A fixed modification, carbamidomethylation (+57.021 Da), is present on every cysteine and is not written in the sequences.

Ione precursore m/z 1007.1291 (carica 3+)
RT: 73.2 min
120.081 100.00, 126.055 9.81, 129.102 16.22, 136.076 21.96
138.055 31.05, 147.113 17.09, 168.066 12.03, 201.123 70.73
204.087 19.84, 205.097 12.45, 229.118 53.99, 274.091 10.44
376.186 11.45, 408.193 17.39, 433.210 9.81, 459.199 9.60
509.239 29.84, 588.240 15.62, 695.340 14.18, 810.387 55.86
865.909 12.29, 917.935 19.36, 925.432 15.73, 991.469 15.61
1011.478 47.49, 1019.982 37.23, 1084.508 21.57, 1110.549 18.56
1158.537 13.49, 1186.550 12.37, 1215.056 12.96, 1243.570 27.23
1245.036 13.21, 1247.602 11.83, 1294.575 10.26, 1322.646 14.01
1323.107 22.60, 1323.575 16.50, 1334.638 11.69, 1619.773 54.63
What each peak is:
mz,ion
147.113,y1 +K
408.193,y3 +CT
509.239,y4 +T
695.340,y6 +SV
1011.478,y9 +STQ
1110.549,y10 +V
1247.602,y11 +H
1334.638,y12 +S
1619.773,y15 +PST
810.387,y15++
917.935,y17++ +SQ
991.469,y18++ +F
1019.982,y19++ +G
1084.508,y20++ +E
1186.550,y22++ +GF
1215.056,y23++ +G
1243.570,y24++ +G
229.118,b2 +DL
376.186,b3 +F
433.210,b4 +G
129.102,y1-H2O
865.909,y16-NH3++
201.123,a2
205.097,int. FG
120.081,imm(F)
Sequences that fit:
#1 DLFGTGGGFEGFSQPSTSHVSTQSVTCTK 99%
Modifications: only the fixed ones
Elemental formula: C129H195N35O47S
Matched intensity: 75%
Bonds covered: 19 of 28
Neutral mass: 3018.365 Da
Residues whose order the peaks leave open: D1-L2, G8-F9, S13-Q14, P15-T17, S21-Q23, S24-V25, C27-T28

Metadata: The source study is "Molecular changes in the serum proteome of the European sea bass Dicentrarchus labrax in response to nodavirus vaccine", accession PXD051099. Source organism: Dicentrarchus labrax. Sample conditions: material: blood serum. Digest: trypsin. The instrument in this experiment was Orbitrap Exploris 480.